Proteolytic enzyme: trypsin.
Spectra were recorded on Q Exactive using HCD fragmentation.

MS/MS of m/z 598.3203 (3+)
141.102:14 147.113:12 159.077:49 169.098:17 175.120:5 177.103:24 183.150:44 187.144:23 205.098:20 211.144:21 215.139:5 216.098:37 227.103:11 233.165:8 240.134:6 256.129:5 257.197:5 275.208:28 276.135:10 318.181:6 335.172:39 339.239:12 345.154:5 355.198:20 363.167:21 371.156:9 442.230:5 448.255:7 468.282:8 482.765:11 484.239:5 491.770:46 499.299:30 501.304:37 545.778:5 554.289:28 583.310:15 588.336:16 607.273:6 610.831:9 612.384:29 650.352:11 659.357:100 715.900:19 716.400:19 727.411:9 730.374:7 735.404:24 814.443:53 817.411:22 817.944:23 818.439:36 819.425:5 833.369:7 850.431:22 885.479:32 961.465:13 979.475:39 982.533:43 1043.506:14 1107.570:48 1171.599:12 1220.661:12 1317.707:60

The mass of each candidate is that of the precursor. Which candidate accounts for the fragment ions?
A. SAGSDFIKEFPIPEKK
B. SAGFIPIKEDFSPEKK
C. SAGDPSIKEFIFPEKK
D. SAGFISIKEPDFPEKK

B (SAGFIPIKEDFSPEKK). Compare the matched b and y ions: 6 for A, 18 for B, 6 for C and 10 for D.

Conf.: confident
Fragment matches: 147.11: y1, 275.21: y2, 501.30: y4, 588.34: y5, 735.40: y6, 850.43: y7, 979.48: y8, 1107.57: y9, 554.29: y9++, 1220.66: y10, 610.83: y10++, 1317.71: y11, 659.36: y11++, 715.90: y12++, 817.94: y14++, 159.08: b2, 216.10: b3, 363.17: b4, 257.20: y2-H2O, 961.47: y8-H2O, 545.78: y9-NH3++, 650.35: y11-H2O++, 345.15: b4-H2O, 335.17: a4, 177.10: int(GF-CO), 183.15: int(IP-CO), 205.10: int(GF), 211.14: int(IP), 227.10: int(PE), 276.14: int(AGF), 318.18: int(GFI), 339.24: int(PIK), 355.20: int(PEK), 442.23: int(SPEK), 468.28: int(PIKE), 583.31: int(PIKED), 730.37: int(PIKEDF), 716.40: y12++ isotope, 818.44: y14++ isotope